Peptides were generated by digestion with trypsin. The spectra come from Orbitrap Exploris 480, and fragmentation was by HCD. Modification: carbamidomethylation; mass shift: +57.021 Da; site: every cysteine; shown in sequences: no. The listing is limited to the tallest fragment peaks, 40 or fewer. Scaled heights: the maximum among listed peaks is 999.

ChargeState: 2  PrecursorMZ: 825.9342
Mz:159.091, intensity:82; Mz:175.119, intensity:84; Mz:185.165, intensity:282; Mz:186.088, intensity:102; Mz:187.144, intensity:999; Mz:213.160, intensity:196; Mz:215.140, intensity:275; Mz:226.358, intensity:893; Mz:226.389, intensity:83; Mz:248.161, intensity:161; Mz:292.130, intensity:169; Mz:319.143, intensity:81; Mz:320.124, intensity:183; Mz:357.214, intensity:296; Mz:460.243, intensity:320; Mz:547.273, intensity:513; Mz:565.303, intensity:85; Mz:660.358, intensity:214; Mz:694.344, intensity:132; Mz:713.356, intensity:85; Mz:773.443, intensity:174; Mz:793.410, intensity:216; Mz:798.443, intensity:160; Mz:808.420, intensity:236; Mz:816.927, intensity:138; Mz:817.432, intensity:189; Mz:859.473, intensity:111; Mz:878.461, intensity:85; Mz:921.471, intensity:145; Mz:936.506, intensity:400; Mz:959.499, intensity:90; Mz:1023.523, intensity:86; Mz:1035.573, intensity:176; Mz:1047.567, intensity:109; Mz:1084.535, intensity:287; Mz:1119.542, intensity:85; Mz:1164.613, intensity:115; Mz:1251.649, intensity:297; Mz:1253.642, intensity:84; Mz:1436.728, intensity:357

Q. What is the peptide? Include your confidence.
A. TIGQSEVYLISPDTK
Confidence: confident, 99%

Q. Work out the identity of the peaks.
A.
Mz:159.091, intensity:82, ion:none; Mz:175.119, intensity:84, ion:none; Mz:185.165, intensity:282, ion:none; Mz:186.088, intensity:102, ion:internal-GQ; Mz:187.144, intensity:999, ion:a2; Mz:213.160, intensity:196, ion:none; Mz:215.140, intensity:275, ion:b2; Mz:226.358, intensity:893, ion:none; Mz:226.389, intensity:83, ion:none; Mz:248.161, intensity:161, ion:y2; Mz:292.130, intensity:169, ion:none; Mz:319.143, intensity:81, ion:none; Mz:320.124, intensity:183, ion:none; Mz:357.214, intensity:296, ion:none; Mz:460.243, intensity:320, ion:y4; Mz:547.273, intensity:513, ion:y5; Mz:565.303, intensity:85, ion:none; Mz:660.358, intensity:214, ion:y6; Mz:694.344, intensity:132, ion:none; Mz:713.356, intensity:85, ion:none; Mz:773.443, intensity:174, ion:y7; Mz:793.410, intensity:216, ion:none; Mz:798.443, intensity:160, ion:none; Mz:808.420, intensity:236, ion:none; Mz:816.927, intensity:138, ion:precursor-H2O^2+; Mz:817.432, intensity:189, ion:precursor-H2O^2+ isotope; Mz:859.473, intensity:111, ion:none; Mz:878.461, intensity:85, ion:none; Mz:921.471, intensity:145, ion:none; Mz:936.506, intensity:400, ion:y8; Mz:959.499, intensity:90, ion:none; Mz:1023.523, intensity:86, ion:none; Mz:1035.573, intensity:176, ion:y9; Mz:1047.567, intensity:109, ion:none; Mz:1084.535, intensity:287, ion:none; Mz:1119.542, intensity:85, ion:none; Mz:1164.613, intensity:115, ion:y10; Mz:1251.649, intensity:297, ion:y11; Mz:1253.642, intensity:84, ion:none; Mz:1436.728, intensity:357, ion:y13

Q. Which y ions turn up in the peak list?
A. y2, y4, y5, y6, y7, y8, y9, y10, y11 and y13.

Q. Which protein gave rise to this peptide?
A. TBC1 domain family member 1 (TBC1D1, Q86TI0), residues 294 to 308.